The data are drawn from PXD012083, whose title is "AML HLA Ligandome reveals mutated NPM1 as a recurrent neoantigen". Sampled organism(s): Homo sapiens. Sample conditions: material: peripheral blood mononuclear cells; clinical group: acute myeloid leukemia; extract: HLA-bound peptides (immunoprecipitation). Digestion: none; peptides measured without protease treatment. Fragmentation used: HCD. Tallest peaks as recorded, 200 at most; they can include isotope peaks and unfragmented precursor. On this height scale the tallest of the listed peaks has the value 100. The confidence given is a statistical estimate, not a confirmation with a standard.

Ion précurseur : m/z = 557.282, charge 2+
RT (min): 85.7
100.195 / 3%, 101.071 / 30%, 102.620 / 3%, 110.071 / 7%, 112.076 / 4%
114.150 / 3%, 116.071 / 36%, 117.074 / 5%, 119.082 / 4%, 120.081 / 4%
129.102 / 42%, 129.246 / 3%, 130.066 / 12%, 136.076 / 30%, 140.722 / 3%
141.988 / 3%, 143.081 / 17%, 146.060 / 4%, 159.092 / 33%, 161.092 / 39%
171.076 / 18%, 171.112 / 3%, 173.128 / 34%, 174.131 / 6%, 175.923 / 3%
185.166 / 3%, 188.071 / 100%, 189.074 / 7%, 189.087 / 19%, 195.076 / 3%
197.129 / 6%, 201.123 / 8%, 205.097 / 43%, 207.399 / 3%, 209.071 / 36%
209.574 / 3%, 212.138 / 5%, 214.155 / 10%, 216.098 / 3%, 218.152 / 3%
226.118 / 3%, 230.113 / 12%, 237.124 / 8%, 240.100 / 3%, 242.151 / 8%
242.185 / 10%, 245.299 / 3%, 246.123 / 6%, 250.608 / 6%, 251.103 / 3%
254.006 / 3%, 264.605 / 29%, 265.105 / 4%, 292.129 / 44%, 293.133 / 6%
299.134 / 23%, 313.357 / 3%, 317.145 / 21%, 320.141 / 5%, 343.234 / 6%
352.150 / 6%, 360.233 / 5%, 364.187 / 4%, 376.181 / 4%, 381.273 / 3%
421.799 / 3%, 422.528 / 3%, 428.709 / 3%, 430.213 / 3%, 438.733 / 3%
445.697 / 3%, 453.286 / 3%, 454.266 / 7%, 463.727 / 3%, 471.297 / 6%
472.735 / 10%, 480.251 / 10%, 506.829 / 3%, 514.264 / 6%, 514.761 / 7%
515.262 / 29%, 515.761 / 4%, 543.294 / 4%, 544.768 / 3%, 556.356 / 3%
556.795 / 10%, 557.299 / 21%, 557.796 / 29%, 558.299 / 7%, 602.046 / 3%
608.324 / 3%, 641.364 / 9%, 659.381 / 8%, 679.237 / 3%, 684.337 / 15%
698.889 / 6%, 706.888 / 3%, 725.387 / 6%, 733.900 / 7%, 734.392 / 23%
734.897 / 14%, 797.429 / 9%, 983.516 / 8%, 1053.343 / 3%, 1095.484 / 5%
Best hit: STQIKTYSW - 99%
Mods: none | Cleavages seen: 5 of 8 | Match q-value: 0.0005 | Measured neutral mass: 1112.549 Da | Residues whose order the peaks leave open: S1-T2, K5-Y7
Peak labels: 101.071 [immonium Q]; 136.076 [immonium Y]; 159.092 [immonium W]; 161.092 [a2]; 171.076 [b2-H2O]; 189.087 [b2]; 205.097 [y1]; 292.129 [y2]; 293.133 [y2 iso1]; 299.134 [b3-H2O]; 317.145 [b3]; 343.234 [internal IKT]; 352.150 [internal TYS]; 641.364 [b6-H2O]; 684.337 [y5]